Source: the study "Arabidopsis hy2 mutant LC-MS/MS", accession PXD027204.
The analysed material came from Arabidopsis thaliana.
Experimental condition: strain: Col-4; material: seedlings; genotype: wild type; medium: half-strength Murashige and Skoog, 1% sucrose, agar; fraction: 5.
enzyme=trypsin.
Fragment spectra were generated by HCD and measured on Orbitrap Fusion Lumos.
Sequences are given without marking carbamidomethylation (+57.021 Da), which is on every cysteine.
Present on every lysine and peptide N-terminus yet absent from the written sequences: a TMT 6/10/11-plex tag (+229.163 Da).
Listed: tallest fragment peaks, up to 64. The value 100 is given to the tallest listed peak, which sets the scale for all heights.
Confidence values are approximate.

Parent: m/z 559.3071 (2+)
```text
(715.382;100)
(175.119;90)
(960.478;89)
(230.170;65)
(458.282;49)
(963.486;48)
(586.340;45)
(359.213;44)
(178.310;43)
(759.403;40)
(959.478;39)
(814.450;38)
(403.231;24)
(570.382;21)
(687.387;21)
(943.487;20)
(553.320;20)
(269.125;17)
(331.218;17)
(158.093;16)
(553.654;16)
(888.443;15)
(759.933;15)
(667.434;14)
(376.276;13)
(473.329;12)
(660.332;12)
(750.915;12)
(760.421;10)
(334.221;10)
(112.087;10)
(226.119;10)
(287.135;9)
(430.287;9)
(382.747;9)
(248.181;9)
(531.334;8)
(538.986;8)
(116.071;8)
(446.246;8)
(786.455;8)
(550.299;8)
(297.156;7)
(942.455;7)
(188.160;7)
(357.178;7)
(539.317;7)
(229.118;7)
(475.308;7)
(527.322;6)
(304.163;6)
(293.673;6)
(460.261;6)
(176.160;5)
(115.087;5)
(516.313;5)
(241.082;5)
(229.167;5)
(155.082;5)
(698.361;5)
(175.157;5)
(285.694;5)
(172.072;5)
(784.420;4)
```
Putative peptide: EVQEVER - 98%
PTMs: only the fixed ones; Molecular formula: C44[13C]4H81N12[15N]O17; Error: +1.7 ppm; Intensity explained: 54%; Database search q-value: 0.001; Stretches of unproven order: none
Fragment ions:
```text
(715.382;100) "b(4)"
(175.119;90) "y(1)"
(960.478;89) "n/a"
(230.170;65) "cleaved tag"
(458.282;49) "b(2)"
(963.486;48) "n/a"
(586.340;45) "b(3)"
(359.213;44) "b(1)"
(178.310;43) "n/a"
(759.403;40) "y(6)"
(959.478;39) "n/a"
(814.450;38) "b(5)"
(403.231;24) "y(3)"
(570.382;21) "n/a"
(687.387;21) "a(4)"
(943.487;20) "b(6)"
(553.320;20) "n/a"
(269.125;17) "n/a"
(331.218;17) "a(1)"
(158.093;16) "y(1)-NH3"
(553.654;16) "n/a"
(888.443;15) "n/a"
(759.933;15) "n/a"
(667.434;14) "n/a"
(376.276;13) "n/a"
(473.329;12) "n/a"
(660.332;12) "y(5)"
(750.915;12) "n/a"
(760.421;10) "n/a"
(334.221;10) "n/a"
(112.087;10) "immonium R-NH3"
(226.119;10) "n/a"
(287.135;9) "y(2)-NH3"
(430.287;9) "a(2)"
(382.747;9) "n/a"
(248.181;9) "n/a"
(531.334;8) "n/a"
(538.986;8) "n/a"
(116.071;8) "n/a"
(446.246;8) "n/a"
(786.455;8) "a(5)"
(550.299;8) "prec-H2O^2+"
(297.156;7) "n/a"
(942.455;7) "n/a"
(188.160;7) "n/a"
(357.178;7) "VQE internal"
(539.317;7) "n/a"
(229.118;7) "EV internal"
(475.308;7) "n/a"
(527.322;6) "n/a"
(304.163;6) "y(2)"
(293.673;6) "n/a"
(460.261;6) "n/a"
(176.160;5) "n/a"
(115.087;5) "n/a"
(516.313;5) "n/a"
(241.082;5) "n/a"
(229.167;5) "n/a"
(155.082;5) "n/a"
(698.361;5) "b(4)-NH3"
(175.157;5) "n/a"
(285.694;5) "n/a"
(172.072;5) "n/a"
(784.420;4) "n/a"
```